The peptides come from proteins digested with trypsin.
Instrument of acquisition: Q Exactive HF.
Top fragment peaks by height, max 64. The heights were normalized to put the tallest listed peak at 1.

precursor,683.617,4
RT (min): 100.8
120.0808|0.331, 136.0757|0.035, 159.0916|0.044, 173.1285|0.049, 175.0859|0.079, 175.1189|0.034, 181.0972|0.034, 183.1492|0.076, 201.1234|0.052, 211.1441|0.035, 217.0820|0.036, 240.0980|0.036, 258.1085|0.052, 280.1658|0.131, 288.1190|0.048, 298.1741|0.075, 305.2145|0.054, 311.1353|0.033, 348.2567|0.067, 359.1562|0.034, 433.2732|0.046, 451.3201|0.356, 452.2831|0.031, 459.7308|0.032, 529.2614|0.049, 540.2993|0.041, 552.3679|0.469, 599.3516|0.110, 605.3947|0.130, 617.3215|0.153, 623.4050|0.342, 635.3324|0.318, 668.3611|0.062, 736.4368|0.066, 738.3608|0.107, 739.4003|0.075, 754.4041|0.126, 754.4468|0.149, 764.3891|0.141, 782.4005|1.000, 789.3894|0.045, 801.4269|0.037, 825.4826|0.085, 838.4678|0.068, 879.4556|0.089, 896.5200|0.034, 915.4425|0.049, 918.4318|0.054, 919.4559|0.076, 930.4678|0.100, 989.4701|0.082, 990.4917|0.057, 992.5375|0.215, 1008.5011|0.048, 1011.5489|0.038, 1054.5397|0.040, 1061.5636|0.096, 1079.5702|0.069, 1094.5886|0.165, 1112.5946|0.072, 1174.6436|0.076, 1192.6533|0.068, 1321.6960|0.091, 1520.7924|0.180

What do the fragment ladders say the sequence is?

The precursor sits at m/z 683.617 with charge 4+, so the neutral mass is 2730.439 Da.

y ladder, read from the C-terminal end, beginning with water plus a proton (19.018):
y1 451.3201: +432.3023 = K(+304.21)
y2 552.3679: +101.0478 = T
y3 623.4050: +71.0371 = A
y4 754.4468: +131.0418 = M
y5 825.4826: +71.0358 = A
y6 896.5200: +71.0374 = A
y7 1011.5489: +115.0289 = D
y8 1112.5946: +101.0457 = T
Last y ion to whole peptide (MH+): 1618.85 = a stretch of undetermined residues

The b-ion series, read from the N-terminus, with a start of 1.007 (one proton):
b1 433.2732: +432.2659 = Q with the terminal +304.21
b3 635.3324: +202.0592 = possibly A + M, or D + S
b4 782.4005: +147.0681 = F
b5 879.4556: +97.0551 = P
b6 992.5375: +113.0819 = L/I
b7 1079.5702: +87.0327 = S
b8 1192.6533: +113.0831 = L/I
b9 1321.6960: +129.0427 = E
b11 1520.7924: +199.0964 = possibly A + Q

From b 1520.7924, y 1112.5946 and the neutral mass: 99.07 = V

Reading, N- to C-terminus: (+304.21)-Q[gap 202.0592]FPLSLE[gap 199.0964]VTDAAMATK(+304.21) (unresolved stretches are given as masses). Each L may be isoleucine.

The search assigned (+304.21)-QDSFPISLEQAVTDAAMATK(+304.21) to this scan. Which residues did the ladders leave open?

DS accounts for the 202.0592 gap (calc. 202.059).
QA accounts for the 199.0964 gap (calc. 199.096).
Its calculated mass is 2730.440 Da, and the precursor gives 2730.439.

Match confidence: firm, 99%
Identified fragments:
mz,ion
782.4005,b4
552.3679,y2
451.3201,y1
623.4050,y3
120.0808,immonium F
635.3324,b3
992.5375,b6
1520.7924,b11
1094.5886,y8-H2O
617.3215,b3-H2O
754.4468,y4
764.3891,b4-H2O
280.1658,internal PIS-H2O
605.3947,y3-H2O
754.4041,a4
1061.5636,b7-H2O
1321.6960,b9
879.4556,b5
825.4826,y5
183.1492,internal PI-CO
1174.6436,b8-H2O
298.1741,internal PIS
1112.5946,y8
1079.5702,b7
1192.6533,b8
736.4368,y4-H2O
668.3611,internal PISLEQ
305.2145,tag ion
201.1234,internal IS
258.1085,internal EQ
173.1285,internal IS-CO
288.1190,internal TDA
433.2732,b1
540.2993,internal PISLE
1011.5489,y7
217.0820,internal TD
240.0980,internal EQ-H2O
211.1441,internal PI
359.1562,internal TDAA
896.5200,y6